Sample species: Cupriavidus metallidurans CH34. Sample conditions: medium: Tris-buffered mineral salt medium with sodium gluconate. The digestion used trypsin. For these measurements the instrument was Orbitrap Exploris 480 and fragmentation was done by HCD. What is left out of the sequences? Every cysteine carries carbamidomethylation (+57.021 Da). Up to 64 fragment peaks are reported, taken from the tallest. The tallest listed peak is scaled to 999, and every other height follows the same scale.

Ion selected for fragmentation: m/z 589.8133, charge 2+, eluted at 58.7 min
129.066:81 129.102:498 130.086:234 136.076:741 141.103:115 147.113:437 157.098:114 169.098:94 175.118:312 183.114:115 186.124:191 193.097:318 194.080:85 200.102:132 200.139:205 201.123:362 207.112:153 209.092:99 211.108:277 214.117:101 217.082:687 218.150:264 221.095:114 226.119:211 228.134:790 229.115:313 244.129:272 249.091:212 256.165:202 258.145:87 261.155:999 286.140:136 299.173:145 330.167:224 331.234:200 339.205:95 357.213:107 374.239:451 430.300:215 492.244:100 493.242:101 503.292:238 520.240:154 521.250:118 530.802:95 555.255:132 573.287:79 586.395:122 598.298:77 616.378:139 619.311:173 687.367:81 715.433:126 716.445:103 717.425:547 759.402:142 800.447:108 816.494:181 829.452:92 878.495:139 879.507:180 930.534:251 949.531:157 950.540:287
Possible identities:
- M(+15.99)TNVTLSALGR (90%)
Theoretical neutral mass: 1177.6125 Da
Intensity explained: 14%
Taxon: Cupriavidus metallidurans
Stretches of unproven order: M1-T2, S7-G10
Assigned peaks:
129.066 81 ?
129.102 498 ?
130.086 234 ?
136.076 741 ?
141.103 115 ?
147.113 437 ?
157.098 114 ?
169.098 94 ?
175.118 312 y1
183.114 115 ?
186.124 191 ?
193.097 318 ?
194.080 85 ?
200.102 132 ?
200.139 205 ?
201.123 362 ?
207.112 153 ?
209.092 99 ?
211.108 277 ?
214.117 101 ?
217.082 687 ?
218.150 264 ?
221.095 114 a2
226.119 211 ?
228.134 790 ?
229.115 313 ?
244.129 272 ?
249.091 212 b2
256.165 202 ?
258.145 87 ?
261.155 999 ?
286.140 136 ?
299.173 145 ?
330.167 224 ?
331.234 200 ?
339.205 95 ?
357.213 107 ?
374.239 451 ?
430.300 215 ?
492.244 100 ?
493.242 101 ?
503.292 238 y5
520.240 154 ?
521.250 118 ?
530.802 95 ?
555.255 132 ?
573.287 79 ?
586.395 122 ?
598.298 77 ?
616.378 139 y6
619.311 173 ?
687.367 81 ?
715.433 126 ?
716.445 103 ?
717.425 547 y7
759.402 142 ?
800.447 108 ?
816.494 181 y8
829.452 92 ?
878.495 139 ?
879.507 180 ?
930.534 251 y9
949.531 157 ?
950.540 287 ?
Apparently also in the isolation window: VQAYEGVVIAK/2 at m/z 588.83, with y1 147.113, y2 218.150, b2 228.134, b3 299.173, y3 331.234, y4 430.300, y6 586.395, y7 715.433, y8 878.495, y9 949.531